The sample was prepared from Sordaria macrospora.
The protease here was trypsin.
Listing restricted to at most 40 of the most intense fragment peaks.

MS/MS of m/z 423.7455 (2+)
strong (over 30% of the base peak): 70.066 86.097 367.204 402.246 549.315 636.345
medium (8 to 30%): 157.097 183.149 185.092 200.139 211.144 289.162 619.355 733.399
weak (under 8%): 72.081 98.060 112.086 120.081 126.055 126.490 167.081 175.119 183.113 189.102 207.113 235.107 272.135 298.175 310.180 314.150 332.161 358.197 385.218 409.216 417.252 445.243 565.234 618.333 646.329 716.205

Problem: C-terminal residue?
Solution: Arginine, R.

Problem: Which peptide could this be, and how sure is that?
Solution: LPSFLGGR
Est. probability: 99%

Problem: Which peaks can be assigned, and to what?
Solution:
  70.066 imm P
  86.097 imm L/I
  112.086 imm R-NH3
  120.081 imm F
  157.097 internal-PS-CO
  167.081 internal-PS-H2O
  175.119 y1
  183.149 a2
  185.092 internal-PS
  207.113 internal-SF-CO
  211.144 b2
  235.107 internal-SF
  272.135 y3-NH3
  289.162 y3
  298.175 b3
  314.150 internal-PSF-H2O
  332.161 internal-PSF
  358.197 y7-H2O++
  367.204 y7++
  385.218 y4-NH3
  402.246 y4
  417.252 a4
  445.243 b4
  549.315 y5
  618.333 y6-H2O
  636.345 y6
  733.399 y7

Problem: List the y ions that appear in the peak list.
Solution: y1, y3, y4, y5, y6 and y7.

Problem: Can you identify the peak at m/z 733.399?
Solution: The peak at m/z 733.399 comes from y7, that is, the last 7 residues (PSFLGGR), charge 1+.

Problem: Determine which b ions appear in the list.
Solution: b2, b3 and b4.

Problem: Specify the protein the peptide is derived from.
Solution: Phosphoinositide phospholipase C (SMACR_07075, A0A8S8ZLH2), residues 219 to 226.